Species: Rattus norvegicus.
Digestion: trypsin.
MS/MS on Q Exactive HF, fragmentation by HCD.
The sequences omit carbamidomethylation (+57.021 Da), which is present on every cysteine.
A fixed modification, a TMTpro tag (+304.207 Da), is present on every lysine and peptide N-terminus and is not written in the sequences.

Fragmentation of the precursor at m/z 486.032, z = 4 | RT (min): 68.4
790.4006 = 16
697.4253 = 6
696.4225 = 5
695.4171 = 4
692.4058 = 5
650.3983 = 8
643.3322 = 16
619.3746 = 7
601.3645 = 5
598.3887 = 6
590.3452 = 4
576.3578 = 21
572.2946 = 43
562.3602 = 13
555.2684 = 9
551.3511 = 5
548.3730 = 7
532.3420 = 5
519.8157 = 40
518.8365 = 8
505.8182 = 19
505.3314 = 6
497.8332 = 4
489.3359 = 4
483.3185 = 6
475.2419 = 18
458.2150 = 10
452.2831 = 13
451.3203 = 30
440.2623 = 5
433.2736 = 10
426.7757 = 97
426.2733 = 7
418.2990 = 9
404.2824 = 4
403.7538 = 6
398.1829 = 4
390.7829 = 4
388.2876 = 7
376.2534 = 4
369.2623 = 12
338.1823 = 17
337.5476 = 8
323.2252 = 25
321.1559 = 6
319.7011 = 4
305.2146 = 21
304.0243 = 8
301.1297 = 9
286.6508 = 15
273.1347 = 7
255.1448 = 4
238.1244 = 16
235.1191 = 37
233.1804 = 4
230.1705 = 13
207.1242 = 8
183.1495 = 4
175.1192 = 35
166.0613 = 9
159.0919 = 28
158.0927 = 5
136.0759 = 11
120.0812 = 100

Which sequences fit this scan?
- KDWLFAPHYR	secure

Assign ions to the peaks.
120.0812 [imm(F)]; 136.0759 [imm(Y)]; 158.0927 [y1-17]; 159.0919 [imm(W)]; 175.1192 [y1]; 207.1242 [int. PH-28]; 235.1191 [int. PH]; 238.1244 [y3(2+)]; 273.1347 [int. HY-28]; 286.6508 [y4(2+)]; 301.1297 [int. HY]; 305.2146 [cleaved tag]; 321.1559 [y2-17]; 338.1823 [y2]; 369.2623 [b1(2+)]; 398.1829 [int. PHY]; 426.7757 [b2(2+)]; 458.2150 [y3-17]; 475.2419 [y3]; 519.8157 [b3(2+)]; 555.2684 [y4-17]; 572.2946 [y4]; 576.3578 [b4(2+)]; 643.3322 [y5]; 790.4006 [y6]

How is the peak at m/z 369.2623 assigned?
The peak at m/z 369.2623 is the ion b1(2+), which here means the first residue (K), charge 2+.